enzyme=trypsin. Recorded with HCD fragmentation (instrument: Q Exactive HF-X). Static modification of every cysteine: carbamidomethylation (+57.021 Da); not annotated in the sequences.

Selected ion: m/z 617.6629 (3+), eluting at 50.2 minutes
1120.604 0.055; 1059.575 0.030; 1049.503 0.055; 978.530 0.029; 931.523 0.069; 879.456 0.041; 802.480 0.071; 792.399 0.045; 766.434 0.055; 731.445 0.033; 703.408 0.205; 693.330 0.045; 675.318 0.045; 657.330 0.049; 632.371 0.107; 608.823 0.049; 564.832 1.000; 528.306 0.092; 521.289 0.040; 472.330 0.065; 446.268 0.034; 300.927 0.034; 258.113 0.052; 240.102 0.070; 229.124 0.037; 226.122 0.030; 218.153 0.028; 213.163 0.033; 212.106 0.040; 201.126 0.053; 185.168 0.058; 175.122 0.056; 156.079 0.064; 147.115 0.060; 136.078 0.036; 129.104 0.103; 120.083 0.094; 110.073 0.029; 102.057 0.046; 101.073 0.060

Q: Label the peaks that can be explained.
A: y1 = 147.115, y2 = 218.153, y4 = 446.268, y6 = 632.371, y7 = 703.408, y8 = 802.480, y9 = 931.523, y10 = 1059.575, b6 = 693.330, b7 = 792.399, b9 = 1049.503, y1-H2O = 129.104, y2-NH3 = 201.126, y5-NH3 = 528.306, y10-H2O^2+ = 521.289, b2-H2O = 226.122, b6-H2O = 675.318, imm Q = 101.073, imm E = 102.057, imm F = 120.083

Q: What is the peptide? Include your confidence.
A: DKFSQSVQEVASVDLAK, 0.99

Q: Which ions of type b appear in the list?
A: b6, b7 and b9.

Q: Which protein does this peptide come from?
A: Flotillin (CKN69_01455, A0A2R7ZYP2, Carnobacterium divergens), residues 157 to 173; the same sequence is also encoded elsewhere (other genes: 2).